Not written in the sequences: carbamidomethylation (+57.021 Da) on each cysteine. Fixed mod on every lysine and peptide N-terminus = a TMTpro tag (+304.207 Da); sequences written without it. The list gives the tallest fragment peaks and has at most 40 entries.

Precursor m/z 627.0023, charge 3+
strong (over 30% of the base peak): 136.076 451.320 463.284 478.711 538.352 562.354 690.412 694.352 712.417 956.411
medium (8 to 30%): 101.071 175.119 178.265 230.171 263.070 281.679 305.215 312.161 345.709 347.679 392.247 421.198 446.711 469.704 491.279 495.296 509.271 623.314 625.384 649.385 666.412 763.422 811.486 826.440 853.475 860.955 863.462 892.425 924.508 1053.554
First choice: SAVQYAECQSK
Match confidence: high
Modifications: only the fixed ones
Chemical formula: C68[13C]14H133N17[15N]4O26S
Error: +2.6 ppm
Share of listed intensity explained: 51%
Backbone bonds with an ion: 10 of 10
Species: Mus musculus
Stretches of unproven order: none
Assignments: {"101.071": "imm. Q", "136.076": "imm. Y", "305.215": "intact tag", "392.247": "b1", "451.320": "y1", "463.284": "b2", "538.352": "y2", "562.354": "b3", "649.385": "y3-NH3", "666.412": "y3", "690.412": "b4", "826.440": "y4", "853.475": "b5", "924.508": "b6", "1053.554": "b7"}
Probably mixed in: GM(+15.99)GGAM(+15.99)DLVSSSK, charge 3, m/z 627.33; its peaks: b2 509.271, b4 623.314, y3 625.384, b5 694.352, y4 712.417, y5 811.486, b7 956.411

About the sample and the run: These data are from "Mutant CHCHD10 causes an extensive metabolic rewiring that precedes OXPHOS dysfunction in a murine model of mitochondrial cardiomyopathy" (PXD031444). Sample origin: Mus musculus. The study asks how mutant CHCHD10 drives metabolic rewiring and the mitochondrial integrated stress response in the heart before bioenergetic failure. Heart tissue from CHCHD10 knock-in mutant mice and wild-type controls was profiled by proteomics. The sample: material: heart. Peptides were generated by digestion with trypsin. Precursors were fragmented using HCD; instrument: Orbitrap Fusion Lumos.